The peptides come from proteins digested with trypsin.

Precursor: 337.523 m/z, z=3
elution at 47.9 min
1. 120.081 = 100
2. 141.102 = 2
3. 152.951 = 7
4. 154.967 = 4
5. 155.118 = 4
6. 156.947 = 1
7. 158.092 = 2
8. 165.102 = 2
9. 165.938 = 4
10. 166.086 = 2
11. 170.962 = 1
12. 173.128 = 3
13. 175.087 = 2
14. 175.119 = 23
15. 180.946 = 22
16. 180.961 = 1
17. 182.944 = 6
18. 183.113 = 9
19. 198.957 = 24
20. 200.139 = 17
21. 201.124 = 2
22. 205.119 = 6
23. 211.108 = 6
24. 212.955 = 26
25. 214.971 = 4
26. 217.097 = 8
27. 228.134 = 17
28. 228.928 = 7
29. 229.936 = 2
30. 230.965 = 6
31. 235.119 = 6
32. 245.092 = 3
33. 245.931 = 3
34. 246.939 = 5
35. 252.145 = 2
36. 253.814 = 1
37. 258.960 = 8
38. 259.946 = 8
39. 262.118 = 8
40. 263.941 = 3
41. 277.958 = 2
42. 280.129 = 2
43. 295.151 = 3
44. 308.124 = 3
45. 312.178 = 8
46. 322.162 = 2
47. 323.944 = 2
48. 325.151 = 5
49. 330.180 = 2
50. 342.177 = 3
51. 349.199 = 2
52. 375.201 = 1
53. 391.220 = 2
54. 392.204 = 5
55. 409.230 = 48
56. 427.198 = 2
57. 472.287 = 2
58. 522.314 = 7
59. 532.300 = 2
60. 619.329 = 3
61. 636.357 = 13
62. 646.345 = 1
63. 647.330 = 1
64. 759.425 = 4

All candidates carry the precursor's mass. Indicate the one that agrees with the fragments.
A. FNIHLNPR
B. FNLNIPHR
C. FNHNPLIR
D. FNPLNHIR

Best fit: B

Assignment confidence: 99%
Interpreted peaks: 175.12 is y1, 312.18 is y2, 409.23 is y3, 205.12 is y3++, 522.31 is y4, 636.36 is y5, 262.12 is b2, 375.20 is b3, 158.09 is y1-NH3, 295.15 is y2-NH3, 391.22 is y3-H2O, 392.20 is y3-NH3, 619.33 is y5-NH3, 245.09 is b2-NH3, 200.14 is internal NL-CO, 228.13 is internal NL, 235.12 is internal PH, 342.18 is internal NLN, 120.08 is imm(F)